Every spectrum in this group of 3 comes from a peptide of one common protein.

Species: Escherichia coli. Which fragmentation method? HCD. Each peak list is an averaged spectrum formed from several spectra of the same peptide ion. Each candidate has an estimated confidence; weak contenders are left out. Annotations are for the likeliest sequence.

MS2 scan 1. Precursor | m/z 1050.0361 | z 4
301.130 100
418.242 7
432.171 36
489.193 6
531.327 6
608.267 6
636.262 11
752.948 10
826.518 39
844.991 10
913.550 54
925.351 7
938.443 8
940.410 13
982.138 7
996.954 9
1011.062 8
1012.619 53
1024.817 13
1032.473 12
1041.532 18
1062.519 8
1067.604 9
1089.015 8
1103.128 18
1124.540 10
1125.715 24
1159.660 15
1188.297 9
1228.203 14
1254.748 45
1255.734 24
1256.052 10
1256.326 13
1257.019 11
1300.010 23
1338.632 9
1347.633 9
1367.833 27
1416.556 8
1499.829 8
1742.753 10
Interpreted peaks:
  418.242 y4
  531.327 y5
  826.518 y8
  913.550 y9
  1012.619 y10
  1254.748 y12
  1367.833 y13
  752.948 y14++
  844.991 y16++
  1011.062 y19++
  1067.604 y20++
  1103.128 y21++
  1159.660 y22++
  1228.203 y23++
  301.130 b2
  432.171 b3
  489.193 b4
  636.262 b5
  925.351 b8
  1416.556 b12
  1742.753 b16
  940.410 b17++
  996.954 b18++
  1032.473 b19++
  1089.015 b20++
  1124.540 b21++
  1024.817 b28+++
  1062.519 b29+++
  608.267 a5
  1255.734 y12 isotope
Top hit: YHMGFSSDFQTDGGLVHLALAFNPSHLEIVSPVVIGSVR
Probability: 99%
Not ruled out: n/a

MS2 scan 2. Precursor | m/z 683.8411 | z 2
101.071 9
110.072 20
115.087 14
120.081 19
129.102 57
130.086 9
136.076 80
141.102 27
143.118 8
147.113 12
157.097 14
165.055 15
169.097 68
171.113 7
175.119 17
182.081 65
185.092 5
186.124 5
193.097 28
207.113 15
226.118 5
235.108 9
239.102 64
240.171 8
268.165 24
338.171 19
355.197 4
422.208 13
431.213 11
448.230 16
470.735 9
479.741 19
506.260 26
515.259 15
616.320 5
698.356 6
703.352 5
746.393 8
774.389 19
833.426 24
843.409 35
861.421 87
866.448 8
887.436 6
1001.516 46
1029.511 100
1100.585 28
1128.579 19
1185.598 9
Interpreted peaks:
  182.081 y1
  239.102 y2
  338.171 y3
  506.260 y5
  235.108 b2
  448.230 b4
  616.320 b6
  703.352 b7
  774.389 b8
  861.421 b9
  431.213 b9++
  479.741 b10++
  1029.511 b11
  515.259 b11++
  1128.579 b12
  1185.598 b13
  843.409 b9-H2O
  422.208 b9-H2O++
  470.735 b10-H2O++
  207.113 a2
  746.393 a8
  833.426 a9
  1001.516 a11
  1100.585 a12
  129.102 internal-VG-CO
  141.102 internal-PA-CO
  143.118 internal-AV-CO
  157.097 internal-VG
  169.097 internal-PA
  171.113 internal-AV
  185.092 internal-SP
  268.165 internal-PAV
  355.197 internal-SPAV
  136.076 Imm-Y
Top hit: YAGRPASASPAVGY
Probability: 99%
Not ruled out: n/a

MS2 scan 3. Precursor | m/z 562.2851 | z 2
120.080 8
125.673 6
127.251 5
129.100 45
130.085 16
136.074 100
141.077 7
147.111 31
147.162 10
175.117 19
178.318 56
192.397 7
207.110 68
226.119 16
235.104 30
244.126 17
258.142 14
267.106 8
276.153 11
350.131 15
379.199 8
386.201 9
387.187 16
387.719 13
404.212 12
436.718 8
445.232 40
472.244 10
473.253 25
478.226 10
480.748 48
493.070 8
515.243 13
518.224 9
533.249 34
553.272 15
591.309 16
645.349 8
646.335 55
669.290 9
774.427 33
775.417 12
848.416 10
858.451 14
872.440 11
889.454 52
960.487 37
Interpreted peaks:
  147.111 y1
  276.153 y2
  404.212 y3
  533.249 y4
  646.335 y5
  774.427 y6
  387.719 y6++
  889.454 y7
  445.232 y7++
  960.487 y8
  480.748 y8++
  235.104 b2
  350.131 b3
  478.226 b4
  591.309 b5
  848.416 b7
  129.100 y1-H2O
  130.085 y1-NH3
  258.142 y2-H2O
  386.201 y3-H2O
  387.187 y3-NH3
  515.243 y4-H2O
  379.199 y6-NH3++
  872.440 y7-NH3
  436.718 y7-NH3++
  207.110 a2
  553.272 precursor-H2O++
  244.126 internal-DK
  136.074 Imm-Y
  775.417 y6 isotope
Top hit: YADKLEQEK
Probability: 99%
Not ruled out: n/a

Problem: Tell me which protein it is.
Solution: 2-oxoglutarate dehydrogenase E1 component (sucA, P0AFG3).

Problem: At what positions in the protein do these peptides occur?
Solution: YHMGFSSDFQTDGGLVHLALAFNPSHLEIVSPVVIGSVR (297-335), YADKLEQEK (487-495), YAGRPASASPAVGY (901-914).

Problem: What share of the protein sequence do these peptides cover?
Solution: They cover 7% of the protein, 62 of its 933 residues.